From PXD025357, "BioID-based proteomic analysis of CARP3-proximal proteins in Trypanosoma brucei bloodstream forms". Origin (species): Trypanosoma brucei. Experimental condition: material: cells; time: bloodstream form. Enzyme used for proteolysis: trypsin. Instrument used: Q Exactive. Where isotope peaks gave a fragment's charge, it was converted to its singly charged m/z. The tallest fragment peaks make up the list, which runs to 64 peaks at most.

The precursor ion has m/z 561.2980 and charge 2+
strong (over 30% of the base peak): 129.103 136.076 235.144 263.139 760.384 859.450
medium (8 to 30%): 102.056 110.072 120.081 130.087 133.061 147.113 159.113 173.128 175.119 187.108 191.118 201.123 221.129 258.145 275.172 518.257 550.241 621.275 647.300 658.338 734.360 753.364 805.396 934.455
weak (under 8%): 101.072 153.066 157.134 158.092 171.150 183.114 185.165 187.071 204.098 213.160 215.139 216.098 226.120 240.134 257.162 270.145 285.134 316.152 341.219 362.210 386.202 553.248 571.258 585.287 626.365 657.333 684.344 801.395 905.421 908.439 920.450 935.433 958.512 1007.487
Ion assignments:
immonium Q 101.072
immonium E 102.056
y1-H2O 129.103
y1-NH3 130.087
immonium Y 136.076
y1 147.113
int(VL-CO) 185.165
int(VL) 213.160
a2 235.144
y2-H2O 257.162
y2-NH3 258.145
b2 263.139
y2 275.172
b3 362.210
y3-H2O 386.202
y4 518.257
y5 647.300
y6 760.384
y7 859.450
y8 958.512
Proposed peptide: YVVLENEQK
Chance of being right: 99%
Theoretical neutral mass: 1120.5764 Da
Error: +4.5 ppm
Intensity explained: 61%
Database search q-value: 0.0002
From protein: Prohibitin (Tb08.4A8.510, Q57UX1)
Residues the ladder does not order: N6-E7